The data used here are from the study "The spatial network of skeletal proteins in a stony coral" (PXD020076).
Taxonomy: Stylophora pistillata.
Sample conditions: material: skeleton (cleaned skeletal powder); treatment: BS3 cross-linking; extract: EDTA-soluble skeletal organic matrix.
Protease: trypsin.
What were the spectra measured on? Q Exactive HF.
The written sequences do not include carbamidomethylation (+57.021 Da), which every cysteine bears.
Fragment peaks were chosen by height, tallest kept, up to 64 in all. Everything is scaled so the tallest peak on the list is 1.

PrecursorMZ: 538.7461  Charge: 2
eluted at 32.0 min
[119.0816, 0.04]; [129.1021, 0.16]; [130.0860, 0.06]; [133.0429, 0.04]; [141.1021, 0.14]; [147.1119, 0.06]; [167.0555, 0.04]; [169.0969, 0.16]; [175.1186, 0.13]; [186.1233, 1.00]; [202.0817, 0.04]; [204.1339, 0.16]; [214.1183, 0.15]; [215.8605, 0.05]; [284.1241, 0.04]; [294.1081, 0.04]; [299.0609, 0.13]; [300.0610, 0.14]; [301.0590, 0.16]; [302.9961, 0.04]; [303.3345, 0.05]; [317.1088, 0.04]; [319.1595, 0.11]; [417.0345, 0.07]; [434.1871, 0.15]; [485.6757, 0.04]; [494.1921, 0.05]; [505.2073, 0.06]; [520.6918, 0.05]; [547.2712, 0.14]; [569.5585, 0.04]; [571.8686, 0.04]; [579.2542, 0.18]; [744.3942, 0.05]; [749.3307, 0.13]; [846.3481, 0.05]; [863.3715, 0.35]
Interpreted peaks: {"147.1119": "y1+ +K", "204.1339": "y2+ +G", "319.1595": "y3+ +N[Deamidated]", "434.1871": "y4+ +D", "547.2712": "y5+ +L", "749.3307": "y7+ +SD", "863.3715": "y8+ +N", "214.1183": "b2+ +NV", "129.1021": "y1-H2O+", "130.0860": "y1-NH3+", "846.3481": "y8-NH3+", "186.1233": "a2+", "202.0817": "internal NS", "317.1088": "internal NSD"}
Putative IDs:
  NVNSDLDN[Deamidated]GK	very strong, 99%
Mods: deamidation on N8 | Error: -0.5 ppm | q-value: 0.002 | Organism: Stylophora pistillata | Stretches of unproven order: N1-V2, S4-D5